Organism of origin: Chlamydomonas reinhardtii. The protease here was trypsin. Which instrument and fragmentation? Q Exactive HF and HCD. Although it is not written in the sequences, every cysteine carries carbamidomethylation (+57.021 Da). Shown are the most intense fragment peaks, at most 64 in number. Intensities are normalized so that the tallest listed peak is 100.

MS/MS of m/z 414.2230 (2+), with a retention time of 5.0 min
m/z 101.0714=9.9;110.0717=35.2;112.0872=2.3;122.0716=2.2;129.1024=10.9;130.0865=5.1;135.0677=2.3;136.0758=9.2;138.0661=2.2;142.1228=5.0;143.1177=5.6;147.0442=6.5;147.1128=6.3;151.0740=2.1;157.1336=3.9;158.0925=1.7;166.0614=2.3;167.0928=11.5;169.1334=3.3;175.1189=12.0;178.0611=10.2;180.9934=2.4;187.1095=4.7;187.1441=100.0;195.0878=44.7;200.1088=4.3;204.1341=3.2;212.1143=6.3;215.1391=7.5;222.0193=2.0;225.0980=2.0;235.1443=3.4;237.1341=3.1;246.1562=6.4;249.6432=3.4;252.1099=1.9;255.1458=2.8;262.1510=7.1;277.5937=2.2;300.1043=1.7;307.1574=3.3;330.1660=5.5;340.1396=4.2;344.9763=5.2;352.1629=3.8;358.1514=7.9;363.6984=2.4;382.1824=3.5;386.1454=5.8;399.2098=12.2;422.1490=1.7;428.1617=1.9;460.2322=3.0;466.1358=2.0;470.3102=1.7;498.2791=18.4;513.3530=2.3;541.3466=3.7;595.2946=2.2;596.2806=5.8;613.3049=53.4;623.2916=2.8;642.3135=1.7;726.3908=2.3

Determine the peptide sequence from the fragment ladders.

Precursor (2+) at m/z 414.2230: neutral mass 826.431 Da.

Reading from the C-terminal end, the y series starts at water plus a proton (19.018):
y1 175.1189: +156.1011 = R
y2 262.1510: +87.0321 = S
y3 399.2098: +137.0588 = H
y4 498.2791: +99.0693 = V
y5 613.3049: +115.0258 = D
y6 726.3908: +113.0859 = L/I
Intact peptide (MH+) less the final y ion: 101.05 = T

Beginning at a proton (1.007), read the b ions from the N-terminus:
b2 215.1391: +214.1318 = a mass that would fit L/I + T
b3 330.1660: +115.0269 = D

The peptide matched here is TIDVHSR; its mass is calculated as 826.430 Da. Caveat: nothing in these steps tells L from I.

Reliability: secure, 99%
Ions assigned: 175.1189: y1 | 262.1510: y2 | 399.2098: y3 | 498.2791: y4 | 249.6432: y4++ | 613.3049: y5 | 307.1574: y5++ | 726.3908: y6 | 363.6984: y6++ | 215.1391: b2 | 330.1660: b3 | 158.0925: y1-NH3 | 382.1824: y3-NH3 | 595.2946: y5-H2O | 596.2806: y5-NH3 | 187.1441: a2 | 225.0980: internal HS | 237.1341: internal VH | 352.1629: internal DVH | 110.0717: Imm-H | 112.0872: Imm-R-NH3